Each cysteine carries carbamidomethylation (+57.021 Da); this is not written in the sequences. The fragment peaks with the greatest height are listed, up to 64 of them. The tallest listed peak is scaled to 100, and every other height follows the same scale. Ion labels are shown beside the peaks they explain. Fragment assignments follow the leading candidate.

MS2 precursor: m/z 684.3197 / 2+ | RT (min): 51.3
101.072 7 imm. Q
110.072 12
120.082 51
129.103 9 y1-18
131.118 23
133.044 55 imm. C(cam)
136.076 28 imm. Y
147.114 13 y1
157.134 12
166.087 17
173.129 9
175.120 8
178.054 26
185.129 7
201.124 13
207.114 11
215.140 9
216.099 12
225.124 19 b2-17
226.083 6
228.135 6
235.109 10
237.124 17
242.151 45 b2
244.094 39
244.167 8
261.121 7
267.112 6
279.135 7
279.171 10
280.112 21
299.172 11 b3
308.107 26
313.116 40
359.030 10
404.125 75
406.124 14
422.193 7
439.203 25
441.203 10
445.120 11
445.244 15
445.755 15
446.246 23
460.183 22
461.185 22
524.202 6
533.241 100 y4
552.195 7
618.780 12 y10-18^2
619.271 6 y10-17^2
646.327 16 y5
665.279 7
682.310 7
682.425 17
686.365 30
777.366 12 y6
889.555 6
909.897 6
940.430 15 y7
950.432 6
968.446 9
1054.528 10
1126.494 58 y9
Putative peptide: IQGEYMIPCEK
Chance of being right: 99%
Modifications: only the fixed ones
Calculated mass: 1366.6261 Da
Explained intensity: 34%
Protein: Cathepsin D (CTSD, P07339)
Taxon: Homo sapiens
Neutral mass: 1366.625 Da

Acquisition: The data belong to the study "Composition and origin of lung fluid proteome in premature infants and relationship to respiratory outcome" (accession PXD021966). Source species: Homo sapiens. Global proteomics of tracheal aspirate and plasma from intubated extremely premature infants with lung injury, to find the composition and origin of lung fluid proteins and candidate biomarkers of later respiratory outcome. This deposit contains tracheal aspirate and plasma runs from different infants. Experimental condition: material: tracheal aspirate; clinical group: intubated premature infant with lung injury. The peptides come from proteins digested with trypsin. MS/MS on Q Exactive, fragmentation by HCD.